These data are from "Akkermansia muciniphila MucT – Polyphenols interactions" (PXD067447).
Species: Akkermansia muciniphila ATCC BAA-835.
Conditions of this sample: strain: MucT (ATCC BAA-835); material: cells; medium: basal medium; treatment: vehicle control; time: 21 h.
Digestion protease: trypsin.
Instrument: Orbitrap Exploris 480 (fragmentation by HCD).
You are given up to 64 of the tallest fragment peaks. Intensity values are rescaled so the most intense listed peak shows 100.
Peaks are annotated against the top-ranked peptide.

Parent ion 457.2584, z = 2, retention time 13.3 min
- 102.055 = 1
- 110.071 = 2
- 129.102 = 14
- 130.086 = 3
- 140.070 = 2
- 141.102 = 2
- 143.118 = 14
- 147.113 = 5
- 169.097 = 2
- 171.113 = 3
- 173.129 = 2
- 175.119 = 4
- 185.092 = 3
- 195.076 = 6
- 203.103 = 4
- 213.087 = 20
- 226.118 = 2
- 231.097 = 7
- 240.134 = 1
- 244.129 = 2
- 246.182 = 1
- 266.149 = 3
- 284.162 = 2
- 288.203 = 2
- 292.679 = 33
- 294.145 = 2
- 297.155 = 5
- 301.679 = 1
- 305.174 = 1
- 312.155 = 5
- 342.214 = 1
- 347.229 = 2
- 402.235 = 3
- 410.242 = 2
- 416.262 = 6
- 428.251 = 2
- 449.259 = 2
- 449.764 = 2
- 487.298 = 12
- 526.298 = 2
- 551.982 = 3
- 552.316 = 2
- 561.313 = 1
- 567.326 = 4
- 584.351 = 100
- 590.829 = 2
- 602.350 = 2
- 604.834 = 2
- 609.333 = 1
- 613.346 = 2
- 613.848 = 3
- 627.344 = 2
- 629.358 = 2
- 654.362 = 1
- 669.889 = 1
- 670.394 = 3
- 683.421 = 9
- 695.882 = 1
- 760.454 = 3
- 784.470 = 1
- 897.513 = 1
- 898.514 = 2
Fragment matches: 584.35 is y5, 292.68 is y5^2, 213.09 is b2-18, 487.30 is y4, 683.42 is y6, 231.10 is b2, 416.26 is y3, 297.16 is internal PAQ, 312.16 is b3-18, 175.12 is y1, 203.10 is a2, 567.33 is y5-17, 284.16 is y5-17^2, 410.24 is internal PAQI, 169.10 is internal PA, 141.10 is internal PA-28, 288.20 is y2, 784.47 is y7, 102.06 is a1, 342.21 is y6^2
Best candidate: ETVPAQIR (99%)
Modifications: none; Calculated mass: 912.5029 Da; Precursor error: -0.7 ppm; Protein match: Peptidase M28 (Amuc_0134, B2ULT4); Residues: 29-36; Precursor neutral mass: 912.502 Da; Stretches of unproven order: none